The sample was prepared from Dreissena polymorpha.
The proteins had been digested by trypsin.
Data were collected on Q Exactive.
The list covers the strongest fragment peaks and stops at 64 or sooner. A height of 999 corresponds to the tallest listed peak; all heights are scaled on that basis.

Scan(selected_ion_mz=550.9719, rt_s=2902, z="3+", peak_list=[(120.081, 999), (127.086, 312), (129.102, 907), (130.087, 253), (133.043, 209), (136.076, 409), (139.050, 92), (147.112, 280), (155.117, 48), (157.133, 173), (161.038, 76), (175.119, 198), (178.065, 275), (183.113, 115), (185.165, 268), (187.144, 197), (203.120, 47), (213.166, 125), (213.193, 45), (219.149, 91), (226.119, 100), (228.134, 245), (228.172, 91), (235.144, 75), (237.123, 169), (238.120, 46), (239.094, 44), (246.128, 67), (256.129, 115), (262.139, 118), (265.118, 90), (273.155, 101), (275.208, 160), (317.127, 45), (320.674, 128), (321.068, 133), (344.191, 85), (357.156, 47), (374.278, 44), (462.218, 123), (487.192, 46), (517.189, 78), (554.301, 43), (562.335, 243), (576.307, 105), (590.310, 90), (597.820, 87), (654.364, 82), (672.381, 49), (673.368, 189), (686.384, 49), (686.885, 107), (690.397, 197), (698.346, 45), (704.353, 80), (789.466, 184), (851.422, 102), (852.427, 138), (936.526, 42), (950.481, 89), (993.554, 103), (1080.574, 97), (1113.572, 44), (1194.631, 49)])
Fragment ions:
immonium F: 120.08
y1-H2O: 129.10
y1: 147.11
y1-NH3: 130.09
y5: 562.34
y6: 690.40
y6-NH3: 673.37
y7: 789.47
y2: 275.21
b6-H2O++: 320.67
b2-NH3: 256.13
y9: 993.55
b2: 273.16
y10: 1080.57
y11++: 597.82
b3: 344.19
y12++: 654.36
y11: 1194.63
internal QGM: 317.13
b7-NH3: 698.35
y3: 374.28
b5-NH3: 554.30
y8: 936.53
Possible peptides:
1. TK(+43.01)ALNSGFVQGMVKK | 0.75
2. (+43.01)-TKALNSGFVQGMVKK | 0.15
The site of the modification is ambiguous.
Taxon: Dreissena polymorpha | Precursor neutral mass: 1649.894 Da